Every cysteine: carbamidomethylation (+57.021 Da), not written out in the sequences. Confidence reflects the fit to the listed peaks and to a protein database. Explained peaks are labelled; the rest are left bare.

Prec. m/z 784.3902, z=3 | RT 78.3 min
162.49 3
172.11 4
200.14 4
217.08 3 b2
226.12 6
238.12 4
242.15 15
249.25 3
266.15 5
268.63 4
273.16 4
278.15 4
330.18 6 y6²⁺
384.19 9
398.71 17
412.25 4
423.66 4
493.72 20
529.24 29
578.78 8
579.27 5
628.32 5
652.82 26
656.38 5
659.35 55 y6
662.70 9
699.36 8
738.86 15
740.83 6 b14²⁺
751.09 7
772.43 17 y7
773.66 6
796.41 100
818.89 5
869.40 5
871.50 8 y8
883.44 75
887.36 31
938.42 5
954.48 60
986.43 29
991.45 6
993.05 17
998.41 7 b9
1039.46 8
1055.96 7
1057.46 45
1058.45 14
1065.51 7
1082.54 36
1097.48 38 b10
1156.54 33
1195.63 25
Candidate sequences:
#1 DTSDIEEHAVPSAQVLPAQSTR [90%]
Formula: C98H159N29O38
Calculated mass: 2350.1401 Da
Mass error: +3.7 ppm
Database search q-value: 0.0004
Organism: Mus musculus
Measured neutral mass: 2350.149 Da
Residues whose order the peaks leave open: D1-T2, S3-A9, P11-Q14, P17-R22

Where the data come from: Sample species: Mus musculus. The sample: strain: EL4; tumor type: T cell lymphoma; extract: membrane-enriched fraction. The protein sample was treated with trypsin for digestion. How were the spectra acquired? On Q Exactive, using HCD.